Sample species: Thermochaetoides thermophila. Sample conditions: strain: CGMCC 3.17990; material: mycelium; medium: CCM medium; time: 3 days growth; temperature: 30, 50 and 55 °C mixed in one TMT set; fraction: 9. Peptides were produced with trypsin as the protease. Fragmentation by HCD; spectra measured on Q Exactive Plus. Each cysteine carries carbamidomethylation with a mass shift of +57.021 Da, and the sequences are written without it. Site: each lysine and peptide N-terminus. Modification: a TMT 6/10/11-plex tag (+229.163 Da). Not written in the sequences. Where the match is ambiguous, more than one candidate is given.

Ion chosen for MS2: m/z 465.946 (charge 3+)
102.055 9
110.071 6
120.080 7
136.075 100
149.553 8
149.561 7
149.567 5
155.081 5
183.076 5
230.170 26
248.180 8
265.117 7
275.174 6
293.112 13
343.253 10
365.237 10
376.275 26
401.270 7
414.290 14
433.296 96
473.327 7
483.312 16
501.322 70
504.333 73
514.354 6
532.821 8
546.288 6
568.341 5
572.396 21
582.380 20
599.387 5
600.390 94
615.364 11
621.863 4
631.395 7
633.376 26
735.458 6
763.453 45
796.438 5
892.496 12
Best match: LASVYEAGK, probability 99%
Modified residues: only the fixed ones; Molecular formula: C58[13C]8H108N12[15N]2O18; Theoretical neutral mass: 1394.8175 Da; Intensity explained: 86%; Backbone bonds with an ion: 8 of 8; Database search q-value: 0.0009; From protein: Phosphoketolase-like protein (CTHT_0017250, G0S2H5); Position in protein: 447-455; Protein's organism: Chaetomium thermophilum
Labelled peaks:
102.055 9 imm. E
110.071 6 unknown
120.080 7 unknown
136.075 100 imm. Y
149.553 8 unknown
149.561 7 unknown
149.567 5 unknown
155.081 5 unknown
183.076 5 unknown
230.170 26 whole tag
248.180 8 unknown
265.117 7 YE-CO internal
275.174 6 unknown
293.112 13 YE internal
343.253 10 b1
365.237 10 unknown
376.275 26 y1
401.270 7 unknown
414.290 14 b2
433.296 96 y2
473.327 7 a3
483.312 16 b3-H2O
501.322 70 b3
504.333 73 y3
514.354 6 unknown
532.821 8 unknown
546.288 6 unknown
568.341 5 unknown
572.396 21 a4
582.380 20 b4-H2O
599.387 5 unknown
600.390 94 b4
615.364 11 y4-H2O
621.863 4 unknown
631.395 7 unknown
633.376 26 y4
735.458 6 a5
763.453 45 b5
796.438 5 y5
892.496 12 b6